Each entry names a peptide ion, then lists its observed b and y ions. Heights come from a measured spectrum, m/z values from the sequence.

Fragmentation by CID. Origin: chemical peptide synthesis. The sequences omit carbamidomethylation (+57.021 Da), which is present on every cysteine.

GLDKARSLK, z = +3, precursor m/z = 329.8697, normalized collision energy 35
147.113 = 44 [y1]
171.113 = 51 [b2]
243.140 = 12 [b5++]
252.169 = 999 [y4++]
260.197 = 10 [y2]
287.687 = 41 [y5++]
321.190 = 431 [b6++]
347.229 = 6 [y3]
351.735 = 183 [y6++]
364.706 = 22 [b7++]
409.248 = 587 [y7++]
414.235 = 71 [b4]
421.248 = 113 [b8++]
465.790 = 19 [y8++]
485.272 = 6 [b5]
574.367 = 14 [y5]

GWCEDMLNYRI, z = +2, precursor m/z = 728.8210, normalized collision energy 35
244.108 = 83 [b2]
288.203 = 176 [y2]
404.139 = 149 [b3]
405.221 = 75 [y6++]
451.266 = 377 [y3]
527.255 = 39 [y8++]
533.181 = 106 [b4]
565.309 = 631 [y4]
607.271 = 845 [y9++]
648.208 = 122 [b5]
663.274 = 999 [b10++]
678.393 = 333 [y5]
700.310 = 249 [y10++]
779.249 = 125 [b6]
809.434 = 172 [y6]
892.333 = 381 [b7]
924.461 = 277 [y7]
1006.376 = 177 [b8]
1053.503 = 317 [y8]
1169.439 = 111 [b9]
1213.534 = 245 [y9]
1325.540 = 11 [b10]

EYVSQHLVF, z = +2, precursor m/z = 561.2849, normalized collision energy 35
166.086 = 222 [y1]
258.152 = 5 [y4++]
265.155 = 51 [y2]
293.113 = 41 [b2]
322.182 = 1 [y5++]
365.698 = 10 [y6++]
372.669 = 5 [b6++]
378.239 = 7 [y3]
392.182 = 22 [b3]
415.232 = 31 [y7++]
429.211 = 61 [b7++]
478.745 = 999 [b8++]
479.214 = 999 [b4]
496.764 = 5 [y8++]
515.298 = 22 [y4]
607.272 = 1 [b5]
643.356 = 19 [y5]
730.388 = 147 [y6]
744.331 = 7 [b6]
829.457 = 67 [y7]
857.415 = 64 [b7]
956.484 = 269 [b8]

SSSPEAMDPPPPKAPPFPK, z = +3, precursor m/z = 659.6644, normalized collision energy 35
244.166 = 10 [y2]
244.647 = 2 [y4++]
262.103 = 2 [b3]
328.692 = 1 [y6++]
359.156 = 4 [b4]
441.266 = 2 [y8++]
488.199 = 5 [b5]
488.287 = 5 [y4]
489.792 = 6 [y9++]
538.319 = 12 [y10++]
559.236 = 10 [b6]
585.340 = 5 [y5]
586.845 = 999 [y11++]
644.358 = 46 [y12++]
690.276 = 9 [b7]
696.827 = 4 [b14++]
709.879 = 58 [y13++]
745.353 = 47 [b15++]
745.397 = 47 [y14++]
793.880 = 1 [b16++]
805.303 = 132 [b8]
809.919 = 27 [y15++]
858.445 = 165 [y16++]
867.414 = 25 [b17++]
881.524 = 3 [y8]
901.961 = 51 [y17++]
902.356 = 51 [b9]
915.940 = 2 [b18++]
945.477 = 1 [y18++]
978.577 = 1 [y9]
999.409 = 1 [b10]
1075.630 = 1 [y10]
1096.462 = 1 [b11]
1172.683 = 8 [y11]

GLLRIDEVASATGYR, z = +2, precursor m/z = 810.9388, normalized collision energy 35
284.197 = 12 [b3]
338.182 = 12 [y2]
363.182 = 1 [y7++]
395.204 = 32 [y3]
440.298 = 115 [b4]
477.238 = 5 [y9++]
484.282 = 9 [b9++]
496.251 = 47 [y4]
527.798 = 5 [b10++]
553.382 = 23 [b5]
563.317 = 4 [b11++]
567.289 = 48 [y5]
591.293 = 1 [y11++]
642.351 = 16 [b13++]
654.321 = 129 [y6]
668.409 = 954 [b6]
669.344 = 243 [y12++]
725.358 = 268 [y7]
782.428 = 22 [y14++]
797.452 = 218 [b7]
824.426 = 347 [y8]
896.520 = 100 [b8]
953.469 = 999 [y9]
967.557 = 139 [b9]
1054.589 = 64 [b10]
1068.496 = 329 [y10]
1125.626 = 114 [b11]
1181.580 = 326 [y11]
1226.674 = 67 [b12]
1283.695 = 81 [b13]
1337.681 = 1 [y12]
1446.759 = 102 [b14]

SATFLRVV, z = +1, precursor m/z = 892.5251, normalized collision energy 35
260.124 = 12 [b3]
373.256 = 36 [y3]
407.193 = 35 [b4]
486.340 = 31 [y4]
520.277 = 85 [b5]
633.408 = 65 [y5]
676.378 = 999 [b6]
734.456 = 41 [y6]
775.446 = 333 [b7]
805.493 = 14 [y7]

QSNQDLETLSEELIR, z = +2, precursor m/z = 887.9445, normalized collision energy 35
288.203 = 40 [y2]
330.141 = 21 [b3]
401.287 = 84 [y3]
430.248 = 4 [y7++]
458.199 = 15 [b4]
530.330 = 162 [y4]
545.293 = 19 [y9++]
573.226 = 52 [b5]
659.348 = 195 [y11++]
659.372 = 195 [y5]
686.310 = 63 [b6]
723.378 = 21 [y12++]
746.404 = 999 [y6]
780.399 = 107 [y13++]
815.353 = 97 [b7]
823.915 = 32 [y14++]
859.488 = 347 [y7]
916.401 = 36 [b8]
960.536 = 748 [y8]
1029.485 = 125 [b9]
1089.579 = 673 [y9]
1116.517 = 31 [b10]
1202.663 = 298 [y10]
1245.559 = 29 [b11]
1317.690 = 188 [y11]
1374.602 = 35 [b12]
1445.748 = 45 [y12]
1487.686 = 38 [b13]
1559.791 = 50 [y13]
1600.770 = 58 [b14]
1646.823 = 7 [y14]

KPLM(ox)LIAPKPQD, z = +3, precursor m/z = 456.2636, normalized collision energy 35
134.045 = 21 [y1]
170.123 = 1 [b3++]
226.155 = 14 [b2]
243.641 = 8 [b4++]
244.129 = 8 [y4++]
262.103 = 5 [y2]
292.656 = 304 [y5++]
300.183 = 34 [b5++]
328.174 = 243 [y6++]
339.239 = 17 [b3]
356.725 = 361 [b6++]
359.156 = 16 [y3]
384.716 = 35 [y7++]
392.243 = 475 [b7++]
440.770 = 27 [b8++]
441.258 = 33 [y8++]
486.274 = 45 [b4]
487.251 = 28 [y4]
514.776 = 10 [y9++]
553.344 = 35 [b10++]
571.318 = 35 [y10++]
584.304 = 999 [y5]
599.359 = 179 [b5]
617.373 = 349 [b11++]
619.844 = 45 [y11++]
655.341 = 786 [y6]
712.443 = 121 [b6]
768.425 = 12 [y7]
783.480 = 95 [b7]
880.532 = 1 [b8]
881.509 = 1 [y8]
1008.627 = 1 [b9]
1105.680 = 1 [b10]

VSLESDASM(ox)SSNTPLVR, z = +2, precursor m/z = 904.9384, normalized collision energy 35
274.187 = 7 [y2]
300.192 = 7 [b3]
387.271 = 26 [y3]
429.234 = 67 [b4]
484.324 = 999 [y4]
516.266 = 34 [b5]
554.277 = 28 [y10++]
585.372 = 477 [y5]
631.293 = 93 [b6]
647.309 = 19 [y12++]
690.825 = 78 [y13++]
699.415 = 152 [y6]
702.330 = 116 [b7]
755.346 = 68 [y14++]
786.447 = 245 [y7]
811.888 = 228 [y15++]
855.404 = 180 [y16++]
873.479 = 979 [y8]
936.398 = 122 [b9]
1020.514 = 221 [y9]
1023.430 = 103 [b10]
1107.546 = 452 [y10]
1110.462 = 55 [b11]
1178.583 = 289 [y11]
1224.505 = 228 [b12]
1293.610 = 180 [y12]
1325.553 = 791 [b13]
1380.642 = 293 [y13]
1422.605 = 20 [b14]
1535.689 = 44 [b15]
1634.758 = 241 [b16]
1709.801 = 7 [y16]

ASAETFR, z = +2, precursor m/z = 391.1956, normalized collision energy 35
159.076 = 290 [b2]
175.119 = 26 [y1]
230.114 = 28 [b3]
276.642 = 2 [y4++]
312.161 = 189 [y5++]
322.187 = 98 [y2]
355.677 = 167 [y6++]
359.156 = 130 [b4]
423.235 = 348 [y3]
460.204 = 35 [b5]
552.278 = 391 [y4]
607.272 = 14 [b6]
623.315 = 999 [y5]
710.347 = 85 [y6]